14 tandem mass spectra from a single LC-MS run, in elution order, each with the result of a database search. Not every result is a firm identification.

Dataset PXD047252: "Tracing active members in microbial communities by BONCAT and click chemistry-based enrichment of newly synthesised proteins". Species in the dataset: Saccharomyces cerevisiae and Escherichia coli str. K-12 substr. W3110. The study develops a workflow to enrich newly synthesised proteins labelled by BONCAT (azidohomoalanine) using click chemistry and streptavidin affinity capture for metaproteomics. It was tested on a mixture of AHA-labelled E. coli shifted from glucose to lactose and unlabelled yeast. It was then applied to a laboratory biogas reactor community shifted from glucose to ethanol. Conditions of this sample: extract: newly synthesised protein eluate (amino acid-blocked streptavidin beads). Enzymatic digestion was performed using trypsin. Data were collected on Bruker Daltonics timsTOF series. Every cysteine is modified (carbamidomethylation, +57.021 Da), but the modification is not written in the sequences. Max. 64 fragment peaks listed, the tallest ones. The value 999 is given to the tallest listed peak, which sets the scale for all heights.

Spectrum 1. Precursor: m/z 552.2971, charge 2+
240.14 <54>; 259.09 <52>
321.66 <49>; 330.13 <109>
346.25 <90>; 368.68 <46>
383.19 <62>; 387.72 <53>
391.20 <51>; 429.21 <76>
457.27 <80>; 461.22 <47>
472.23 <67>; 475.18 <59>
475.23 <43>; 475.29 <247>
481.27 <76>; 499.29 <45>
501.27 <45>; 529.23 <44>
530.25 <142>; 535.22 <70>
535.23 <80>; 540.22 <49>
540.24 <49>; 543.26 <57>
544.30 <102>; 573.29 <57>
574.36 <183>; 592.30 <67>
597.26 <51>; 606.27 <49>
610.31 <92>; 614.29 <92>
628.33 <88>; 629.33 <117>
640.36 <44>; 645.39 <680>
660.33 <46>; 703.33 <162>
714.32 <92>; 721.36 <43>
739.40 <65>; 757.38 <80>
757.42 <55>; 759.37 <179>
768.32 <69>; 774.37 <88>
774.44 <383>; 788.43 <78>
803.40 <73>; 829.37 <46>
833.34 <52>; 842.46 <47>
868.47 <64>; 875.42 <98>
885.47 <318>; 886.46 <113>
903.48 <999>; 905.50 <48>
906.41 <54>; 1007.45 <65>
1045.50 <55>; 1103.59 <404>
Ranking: {"SIEEAVEKAK": "confident"}
Ions assigned: y3 346.25, y4 475.29, y5 574.36, y6 645.39, y7 774.44, y7^2 387.72, y8 903.48, b5 530.25, b8 886.46, y4-H2O 457.27, y7-NH3 757.42, y8-H2O 885.47, p 1103.59, int(EE) 259.09, int(EEA) 330.13

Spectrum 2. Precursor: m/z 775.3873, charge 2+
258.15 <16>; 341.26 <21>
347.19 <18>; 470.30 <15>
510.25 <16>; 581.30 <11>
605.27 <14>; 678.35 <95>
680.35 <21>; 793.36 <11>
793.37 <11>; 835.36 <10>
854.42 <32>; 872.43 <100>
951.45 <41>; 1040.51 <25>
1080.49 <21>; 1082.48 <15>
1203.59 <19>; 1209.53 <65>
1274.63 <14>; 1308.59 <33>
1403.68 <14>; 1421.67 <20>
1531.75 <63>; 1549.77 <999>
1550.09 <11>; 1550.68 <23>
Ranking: {"KLVEEGTDPAYAEK": "confident"}
Ions assigned: y3 347.19, y4 510.25, y5 581.30, y6 678.35, y7 793.37, y9 951.45, y10 1080.49, y11 1209.53, y11^2 605.27, y12 1308.59, y13 1421.67, b3 341.26, b4 470.30, b8 872.43, b10 1040.51, b11 1203.59, b12 1274.63, b13 1403.68, y2-H2O 258.15, b8-H2O 854.42, p 1549.77

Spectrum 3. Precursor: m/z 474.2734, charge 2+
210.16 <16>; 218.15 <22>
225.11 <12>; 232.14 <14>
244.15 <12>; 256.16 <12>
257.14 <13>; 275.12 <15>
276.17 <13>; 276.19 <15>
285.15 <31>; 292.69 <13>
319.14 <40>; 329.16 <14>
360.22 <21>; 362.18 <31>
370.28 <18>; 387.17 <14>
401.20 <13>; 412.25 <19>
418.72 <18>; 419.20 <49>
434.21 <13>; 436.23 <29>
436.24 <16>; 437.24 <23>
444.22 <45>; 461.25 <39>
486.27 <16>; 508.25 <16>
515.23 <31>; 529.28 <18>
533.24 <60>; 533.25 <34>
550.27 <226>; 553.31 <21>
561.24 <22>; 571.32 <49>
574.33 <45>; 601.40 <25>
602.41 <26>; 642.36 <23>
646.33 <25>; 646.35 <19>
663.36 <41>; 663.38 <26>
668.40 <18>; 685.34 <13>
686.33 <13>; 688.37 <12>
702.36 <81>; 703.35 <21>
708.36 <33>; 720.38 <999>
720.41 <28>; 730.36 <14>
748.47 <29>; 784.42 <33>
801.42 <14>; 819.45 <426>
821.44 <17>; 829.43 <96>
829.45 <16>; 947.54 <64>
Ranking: {"KVGINGFGR": "confident"}
Ions assigned: y2 232.14, y4 436.23, y5 550.27, y6 663.36, y7 720.38, y8 819.45, y3-NH3 362.18, y4-NH3 419.20, y5-NH3 533.24, y6-NH3 646.33, y7-NH3 703.35, b2-H2O 210.16, b6-H2O^2 276.17, p 947.54, int(GIN) 285.15, int(NGF) 319.14

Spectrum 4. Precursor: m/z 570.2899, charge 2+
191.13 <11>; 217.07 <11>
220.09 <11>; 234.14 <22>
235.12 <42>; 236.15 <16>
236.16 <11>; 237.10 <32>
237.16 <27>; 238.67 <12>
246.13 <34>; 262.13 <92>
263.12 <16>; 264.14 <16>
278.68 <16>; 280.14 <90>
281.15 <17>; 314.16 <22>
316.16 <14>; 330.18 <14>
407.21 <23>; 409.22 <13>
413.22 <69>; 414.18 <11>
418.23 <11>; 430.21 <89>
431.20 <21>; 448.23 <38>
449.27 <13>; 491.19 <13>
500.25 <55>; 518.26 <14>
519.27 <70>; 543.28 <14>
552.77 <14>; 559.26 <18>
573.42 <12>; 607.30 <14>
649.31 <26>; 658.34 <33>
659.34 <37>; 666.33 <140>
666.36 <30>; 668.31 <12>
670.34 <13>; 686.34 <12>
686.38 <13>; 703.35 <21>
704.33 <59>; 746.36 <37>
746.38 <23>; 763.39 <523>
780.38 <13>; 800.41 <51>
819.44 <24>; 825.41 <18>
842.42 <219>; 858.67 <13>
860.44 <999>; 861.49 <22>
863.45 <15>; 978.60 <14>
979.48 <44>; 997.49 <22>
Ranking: {"AAHPPFASWR": "confident"}
Ions assigned: y3 448.23, y4 519.27, y5 666.33, y6 763.39, y7 860.44, y8 997.49, b3 280.14, y3-NH3 431.20, y5-NH3 649.31, y6-NH3 746.36, y7-H2O 842.42, y8-H2O 979.48, b3-H2O 262.13, int(HP) 235.12, int(PPFA) 413.22, int(PPFAS) 500.25

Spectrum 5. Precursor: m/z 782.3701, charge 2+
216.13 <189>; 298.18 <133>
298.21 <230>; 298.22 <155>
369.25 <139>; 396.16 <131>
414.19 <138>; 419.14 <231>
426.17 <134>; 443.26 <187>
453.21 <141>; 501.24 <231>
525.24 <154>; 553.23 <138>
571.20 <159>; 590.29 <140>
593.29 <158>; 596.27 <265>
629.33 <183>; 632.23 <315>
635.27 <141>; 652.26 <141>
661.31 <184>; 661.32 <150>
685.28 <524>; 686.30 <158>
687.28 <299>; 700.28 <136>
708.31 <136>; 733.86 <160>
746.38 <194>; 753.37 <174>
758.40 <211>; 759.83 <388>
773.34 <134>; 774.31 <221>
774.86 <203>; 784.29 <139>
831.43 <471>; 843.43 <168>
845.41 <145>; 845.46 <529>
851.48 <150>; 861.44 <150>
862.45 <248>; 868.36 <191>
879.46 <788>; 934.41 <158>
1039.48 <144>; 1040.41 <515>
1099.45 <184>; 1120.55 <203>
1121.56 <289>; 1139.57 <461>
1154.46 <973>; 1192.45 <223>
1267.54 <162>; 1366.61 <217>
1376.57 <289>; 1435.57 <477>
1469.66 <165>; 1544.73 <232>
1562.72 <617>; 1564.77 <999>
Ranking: {"SKQVSFTTPYYEN": "leaning"}
Ions assigned: y5 685.28, b2 216.13, b4 443.26, b8 879.46, b10 1139.57, b8-H2O 861.44, b10-H2O 1121.56

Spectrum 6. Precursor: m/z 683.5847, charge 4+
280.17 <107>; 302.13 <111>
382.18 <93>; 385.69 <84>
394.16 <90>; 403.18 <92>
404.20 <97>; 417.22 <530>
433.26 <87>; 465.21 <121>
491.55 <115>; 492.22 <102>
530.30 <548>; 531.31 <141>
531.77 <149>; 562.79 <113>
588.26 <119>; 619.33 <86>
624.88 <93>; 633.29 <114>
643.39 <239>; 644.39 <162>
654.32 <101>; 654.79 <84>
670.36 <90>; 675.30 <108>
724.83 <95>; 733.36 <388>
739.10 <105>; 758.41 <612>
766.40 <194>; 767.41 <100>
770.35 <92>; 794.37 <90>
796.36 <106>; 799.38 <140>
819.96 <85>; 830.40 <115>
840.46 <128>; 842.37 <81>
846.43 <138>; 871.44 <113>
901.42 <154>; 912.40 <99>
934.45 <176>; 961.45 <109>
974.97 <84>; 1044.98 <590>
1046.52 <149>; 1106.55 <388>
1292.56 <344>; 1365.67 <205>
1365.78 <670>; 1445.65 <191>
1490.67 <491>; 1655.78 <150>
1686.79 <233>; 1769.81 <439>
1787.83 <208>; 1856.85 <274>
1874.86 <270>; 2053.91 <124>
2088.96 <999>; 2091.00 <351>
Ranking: {"DDAEQLFAHHQPTPVTSVDLLGQGR": "fairly confident"}
Ions assigned: y4 417.22, y5 530.30, y6 643.39, y7 758.41, b11 1292.56, b13 1490.67, b14^2 794.37, b15 1686.79, b16 1787.83, b17 1874.86, b19 2088.96, b19^2 1044.98, y8-NH3 840.46, b16-H2O 1769.81, b17-H2O 1856.85, int(SVD) 302.13, int(HHQ) 403.18

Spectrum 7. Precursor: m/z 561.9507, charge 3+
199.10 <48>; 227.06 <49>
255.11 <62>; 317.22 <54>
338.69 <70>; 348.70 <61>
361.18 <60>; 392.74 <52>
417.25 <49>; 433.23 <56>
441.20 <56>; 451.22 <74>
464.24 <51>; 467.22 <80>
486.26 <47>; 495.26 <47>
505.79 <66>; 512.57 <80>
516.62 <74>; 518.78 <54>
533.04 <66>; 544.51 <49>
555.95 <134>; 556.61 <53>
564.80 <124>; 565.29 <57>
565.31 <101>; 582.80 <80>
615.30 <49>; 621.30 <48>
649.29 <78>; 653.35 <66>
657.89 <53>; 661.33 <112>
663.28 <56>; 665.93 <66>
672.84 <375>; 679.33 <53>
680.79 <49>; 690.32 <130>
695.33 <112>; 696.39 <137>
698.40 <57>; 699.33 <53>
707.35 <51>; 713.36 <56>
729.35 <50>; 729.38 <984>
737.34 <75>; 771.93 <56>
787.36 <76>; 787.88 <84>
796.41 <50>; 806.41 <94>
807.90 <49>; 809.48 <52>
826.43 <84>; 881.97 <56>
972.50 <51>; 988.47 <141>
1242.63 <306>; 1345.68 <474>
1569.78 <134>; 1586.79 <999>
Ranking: {"PEITDRFEFFIGGR": "fairly confident"}
Ions assigned: y6 696.39, y6^2 348.70, y8 972.50, y9^2 564.80, y11^2 672.84, y12^2 729.38, y13 1586.79, b8 988.47, y13-NH3 1569.78, b6-NH3 695.33, p-H2O^3 555.95

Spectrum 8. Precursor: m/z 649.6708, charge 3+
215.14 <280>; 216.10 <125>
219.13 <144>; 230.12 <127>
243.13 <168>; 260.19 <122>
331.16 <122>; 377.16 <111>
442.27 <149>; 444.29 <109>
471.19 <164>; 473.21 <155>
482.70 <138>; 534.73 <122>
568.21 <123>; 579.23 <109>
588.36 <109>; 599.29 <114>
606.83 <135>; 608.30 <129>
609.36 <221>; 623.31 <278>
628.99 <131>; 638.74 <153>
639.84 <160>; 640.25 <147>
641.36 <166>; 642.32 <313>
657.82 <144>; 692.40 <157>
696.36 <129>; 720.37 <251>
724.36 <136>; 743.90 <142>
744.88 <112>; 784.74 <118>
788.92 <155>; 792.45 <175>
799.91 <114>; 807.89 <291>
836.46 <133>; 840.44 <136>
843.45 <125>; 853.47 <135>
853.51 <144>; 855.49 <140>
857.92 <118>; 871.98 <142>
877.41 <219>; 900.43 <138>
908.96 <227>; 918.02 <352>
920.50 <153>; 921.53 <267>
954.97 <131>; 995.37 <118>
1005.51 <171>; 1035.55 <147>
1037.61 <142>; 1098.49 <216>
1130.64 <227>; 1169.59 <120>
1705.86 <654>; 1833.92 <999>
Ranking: {"LEEALNELDLDREFLK": "leaning"}
Ions assigned: y2 260.19, y5 692.40, y8 1035.55, y11^2 696.36, y15 1833.92, b2 243.13, y9-H2O 1130.64, y12-H2O^2 743.90, y15-NH3^2 908.96, a2 215.14

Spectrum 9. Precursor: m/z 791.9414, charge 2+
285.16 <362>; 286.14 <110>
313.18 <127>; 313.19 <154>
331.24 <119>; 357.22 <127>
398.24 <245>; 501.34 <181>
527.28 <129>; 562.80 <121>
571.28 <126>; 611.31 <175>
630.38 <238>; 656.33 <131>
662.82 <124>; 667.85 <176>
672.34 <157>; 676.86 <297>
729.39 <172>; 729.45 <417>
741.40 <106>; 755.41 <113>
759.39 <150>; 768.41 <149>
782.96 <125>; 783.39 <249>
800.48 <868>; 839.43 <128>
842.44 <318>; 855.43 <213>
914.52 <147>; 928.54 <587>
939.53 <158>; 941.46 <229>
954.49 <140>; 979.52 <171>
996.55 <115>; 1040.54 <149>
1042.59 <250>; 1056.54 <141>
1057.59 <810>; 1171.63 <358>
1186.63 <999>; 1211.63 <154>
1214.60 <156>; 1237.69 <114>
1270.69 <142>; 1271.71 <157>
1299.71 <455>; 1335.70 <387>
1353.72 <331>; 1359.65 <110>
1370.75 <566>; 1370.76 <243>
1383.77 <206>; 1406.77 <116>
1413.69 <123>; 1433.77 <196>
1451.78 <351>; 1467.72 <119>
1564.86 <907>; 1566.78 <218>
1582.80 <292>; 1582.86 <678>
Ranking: {"QAIVEQERLGLDVL": "confident"}
Ions assigned: y8 914.52, y9 1042.59, y10 1171.63, y11 1270.69, y12 1383.77, b3 313.19, b8 954.49, b10^2 562.80, b11 1237.69, b12^2 676.86, b13 1451.78, b12-NH3 1335.70, b12-H2O^2 667.85, b13-H2O 1433.77, p 1582.86, y11 M+1 1271.71

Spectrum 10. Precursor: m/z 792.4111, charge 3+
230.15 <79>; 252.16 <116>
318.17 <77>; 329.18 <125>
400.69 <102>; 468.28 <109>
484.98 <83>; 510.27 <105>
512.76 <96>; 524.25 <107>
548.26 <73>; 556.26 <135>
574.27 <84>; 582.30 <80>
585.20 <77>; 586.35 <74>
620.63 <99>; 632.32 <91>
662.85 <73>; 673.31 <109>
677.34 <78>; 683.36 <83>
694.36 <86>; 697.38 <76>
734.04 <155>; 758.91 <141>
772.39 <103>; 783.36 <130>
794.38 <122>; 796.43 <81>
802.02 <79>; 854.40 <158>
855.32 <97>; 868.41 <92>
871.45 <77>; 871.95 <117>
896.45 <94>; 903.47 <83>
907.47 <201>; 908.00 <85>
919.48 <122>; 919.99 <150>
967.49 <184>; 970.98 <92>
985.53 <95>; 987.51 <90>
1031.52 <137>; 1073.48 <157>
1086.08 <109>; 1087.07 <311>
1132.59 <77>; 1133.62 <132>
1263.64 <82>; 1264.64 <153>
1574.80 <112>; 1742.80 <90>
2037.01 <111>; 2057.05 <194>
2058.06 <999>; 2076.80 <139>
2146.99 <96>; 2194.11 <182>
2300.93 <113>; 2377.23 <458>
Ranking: {"KVDDNTVQFVLTRPEAPFLAD": "fairly confident"}
Ions assigned: y3 318.17, b6 673.31, b7 772.39, b9^2 524.25, b13^2 758.91, b15^2 871.95, b16^2 907.47, b18 2058.06, b19^2 1086.08, int(TVQ) 329.18

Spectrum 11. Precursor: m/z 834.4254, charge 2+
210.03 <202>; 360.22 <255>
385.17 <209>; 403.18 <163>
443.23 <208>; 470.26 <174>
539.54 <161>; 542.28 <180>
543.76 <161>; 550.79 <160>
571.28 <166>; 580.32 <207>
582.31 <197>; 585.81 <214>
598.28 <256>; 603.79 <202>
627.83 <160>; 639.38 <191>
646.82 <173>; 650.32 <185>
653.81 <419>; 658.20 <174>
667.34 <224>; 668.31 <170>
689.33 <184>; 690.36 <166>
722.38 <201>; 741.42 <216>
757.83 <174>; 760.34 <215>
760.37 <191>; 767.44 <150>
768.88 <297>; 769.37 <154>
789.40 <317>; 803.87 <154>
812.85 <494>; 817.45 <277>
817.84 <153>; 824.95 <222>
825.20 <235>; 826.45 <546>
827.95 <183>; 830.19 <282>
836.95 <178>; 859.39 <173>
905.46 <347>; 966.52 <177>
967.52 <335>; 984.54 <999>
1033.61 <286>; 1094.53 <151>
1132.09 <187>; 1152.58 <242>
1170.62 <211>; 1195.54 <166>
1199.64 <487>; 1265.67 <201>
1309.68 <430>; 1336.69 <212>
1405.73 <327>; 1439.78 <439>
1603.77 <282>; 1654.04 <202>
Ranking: no reliable match

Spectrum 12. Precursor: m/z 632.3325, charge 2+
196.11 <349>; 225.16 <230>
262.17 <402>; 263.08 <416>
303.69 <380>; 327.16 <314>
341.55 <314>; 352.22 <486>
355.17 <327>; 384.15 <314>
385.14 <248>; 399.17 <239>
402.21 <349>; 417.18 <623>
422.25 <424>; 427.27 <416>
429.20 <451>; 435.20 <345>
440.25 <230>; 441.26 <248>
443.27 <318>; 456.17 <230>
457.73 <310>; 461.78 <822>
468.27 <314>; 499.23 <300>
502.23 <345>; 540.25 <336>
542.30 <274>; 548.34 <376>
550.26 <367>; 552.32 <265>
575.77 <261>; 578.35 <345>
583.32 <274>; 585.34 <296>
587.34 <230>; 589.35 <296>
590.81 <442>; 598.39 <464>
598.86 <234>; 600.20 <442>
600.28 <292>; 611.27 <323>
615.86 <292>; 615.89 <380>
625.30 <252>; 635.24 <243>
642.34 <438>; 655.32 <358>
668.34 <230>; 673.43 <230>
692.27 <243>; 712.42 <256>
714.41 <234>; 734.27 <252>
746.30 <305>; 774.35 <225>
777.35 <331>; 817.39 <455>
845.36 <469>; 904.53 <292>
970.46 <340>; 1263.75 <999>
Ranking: {"EFQSLANIVN[Deamidated]K": "doubtful", "EFQ[Deamidated]SLANIVNK": "doubtful"}
Ions assigned under the best match: y6-NH3 642.34

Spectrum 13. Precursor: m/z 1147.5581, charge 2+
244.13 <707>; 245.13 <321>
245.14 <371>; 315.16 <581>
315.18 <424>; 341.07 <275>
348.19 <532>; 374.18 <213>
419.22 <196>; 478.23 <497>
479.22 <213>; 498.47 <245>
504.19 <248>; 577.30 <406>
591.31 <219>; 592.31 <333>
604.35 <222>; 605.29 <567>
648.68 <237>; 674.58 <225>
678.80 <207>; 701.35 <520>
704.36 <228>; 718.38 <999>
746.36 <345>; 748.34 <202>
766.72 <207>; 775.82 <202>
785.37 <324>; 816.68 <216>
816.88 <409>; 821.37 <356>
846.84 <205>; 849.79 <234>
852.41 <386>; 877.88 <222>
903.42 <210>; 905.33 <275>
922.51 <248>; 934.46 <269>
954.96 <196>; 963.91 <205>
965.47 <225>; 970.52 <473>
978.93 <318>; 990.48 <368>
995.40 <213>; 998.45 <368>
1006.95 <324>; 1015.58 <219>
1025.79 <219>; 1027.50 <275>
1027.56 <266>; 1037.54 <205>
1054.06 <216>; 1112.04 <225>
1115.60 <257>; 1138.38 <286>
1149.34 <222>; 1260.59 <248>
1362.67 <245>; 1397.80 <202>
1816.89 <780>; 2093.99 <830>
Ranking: {"IENTFLSEDQVDQLALYAPQ": "fairly confident"}
Ions assigned: y2 244.13, y3 315.16, y4 478.23, y5 591.31, b5 605.29, b6 718.38, b8 934.46, b16 1816.89, b6-NH3 701.35, a5 577.30, int(FLS) 348.19, int(ALYA) 419.22

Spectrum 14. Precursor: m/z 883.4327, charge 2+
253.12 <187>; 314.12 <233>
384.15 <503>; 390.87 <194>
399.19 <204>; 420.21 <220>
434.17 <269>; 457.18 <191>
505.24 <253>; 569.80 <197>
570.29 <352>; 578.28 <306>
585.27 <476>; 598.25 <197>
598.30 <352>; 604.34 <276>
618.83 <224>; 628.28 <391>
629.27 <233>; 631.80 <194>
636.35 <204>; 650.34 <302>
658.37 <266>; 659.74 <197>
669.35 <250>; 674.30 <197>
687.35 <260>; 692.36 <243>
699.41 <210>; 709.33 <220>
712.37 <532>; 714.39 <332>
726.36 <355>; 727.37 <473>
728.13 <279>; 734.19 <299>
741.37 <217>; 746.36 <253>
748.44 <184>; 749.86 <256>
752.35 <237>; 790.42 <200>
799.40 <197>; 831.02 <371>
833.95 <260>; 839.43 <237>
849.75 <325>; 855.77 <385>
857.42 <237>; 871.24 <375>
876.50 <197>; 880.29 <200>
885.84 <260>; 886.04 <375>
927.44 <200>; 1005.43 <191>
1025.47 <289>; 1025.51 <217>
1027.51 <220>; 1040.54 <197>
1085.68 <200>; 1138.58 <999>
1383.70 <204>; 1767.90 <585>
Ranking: {"GAPNCLLLADLPFMAY": "leaning"}
Ions assigned: y2 253.12, y3 384.15, y5 628.28, y6 741.37, y8 927.44, b7 726.36, b8 839.43, b10 1025.51, b11 1138.58, b7-NH3 709.33